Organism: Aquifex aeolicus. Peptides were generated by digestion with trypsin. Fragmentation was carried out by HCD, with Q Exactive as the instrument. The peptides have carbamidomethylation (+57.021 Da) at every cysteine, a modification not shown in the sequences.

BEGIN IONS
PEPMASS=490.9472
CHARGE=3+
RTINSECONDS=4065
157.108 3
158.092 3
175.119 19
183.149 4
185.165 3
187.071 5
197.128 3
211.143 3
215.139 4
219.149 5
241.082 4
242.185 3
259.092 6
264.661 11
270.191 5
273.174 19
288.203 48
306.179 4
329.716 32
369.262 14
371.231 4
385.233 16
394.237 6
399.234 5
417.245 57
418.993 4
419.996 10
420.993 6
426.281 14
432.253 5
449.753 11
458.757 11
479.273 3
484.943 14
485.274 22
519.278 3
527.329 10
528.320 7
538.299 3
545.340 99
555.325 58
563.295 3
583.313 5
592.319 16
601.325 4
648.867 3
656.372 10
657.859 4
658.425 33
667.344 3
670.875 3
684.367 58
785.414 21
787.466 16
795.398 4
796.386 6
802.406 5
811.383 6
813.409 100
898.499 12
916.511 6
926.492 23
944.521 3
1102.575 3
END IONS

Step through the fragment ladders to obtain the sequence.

Taking the precursor at m/z 490.9472 with its charge of 3+, we get a neutral mass of 1469.820 Da.

Starting from water plus a proton (19.018), the y series reads from the C-terminus:
y1 175.119: +156.101 = R
y2 288.203: +113.084 = L/I
y3 417.245: +129.042 = E
y4 545.340: +128.095 = K
y5 658.425: +113.085 = L/I
y6 787.466: +129.041 = E
y7 916.511: +129.045 = E
y(n) 1102.575: +186.064 = possibly W, or A + D, or E + G (order not shown)
Taking the last y ion from MH+ leaves 368.25 = an open gap

Start at 1.007 (a proton) and follow the b series from the N-terminus:
b2 270.191: +269.184 = possibly L/I + R (order not shown)
b3 369.262: +99.071 = V
b4 426.281: +57.019 = G
b5 555.325: +129.044 = E
b6 684.367: +129.042 = E
b7 813.409: +129.042 = E
b8 926.492: +113.083 = L/I

Putting the steps together: [269.184 Da]VGEEELKELR. This is not a full sequence. L is written for L/I.

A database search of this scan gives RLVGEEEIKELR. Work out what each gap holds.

The gap of 269.184 is RL, calculated 269.185.
Peptide mass: 1469.820 Da (calculated).

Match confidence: 0.99
Peak identities:
y1	175.119
y2	288.203
y3	417.245
y4	545.340
y4++	273.174
y5	658.425
y5++	329.716
y6	787.466
y6++	394.237
y7	916.511
y7++	458.757
y9	1102.575
y10++	601.325
y11++	657.859
b2	270.191
b3	369.262
b4	426.281
b5	555.325
b6	684.367
b7	813.409
b8	926.492
b10++	592.319
b11++	648.867
y1-H2O	157.108
y1-NH3	158.092
y3-H2O	399.234
y4-H2O	527.329
y4-NH3	528.320
y4-NH3++	264.661
y6-H2O++	385.233
y7-H2O	898.499
y7-H2O++	449.753
b5-NH3	538.299
b6-NH3	667.344
b7-H2O	795.398
b7-NH3	796.386
b10-H2O++	583.313
a6	656.372
a7	785.414
prec-H2O+++	484.943
prec-NH3+++	485.274
GE internal	187.071
EE-H2O internal	241.082
IK internal	242.185
EE internal	259.092
EIK internal	371.231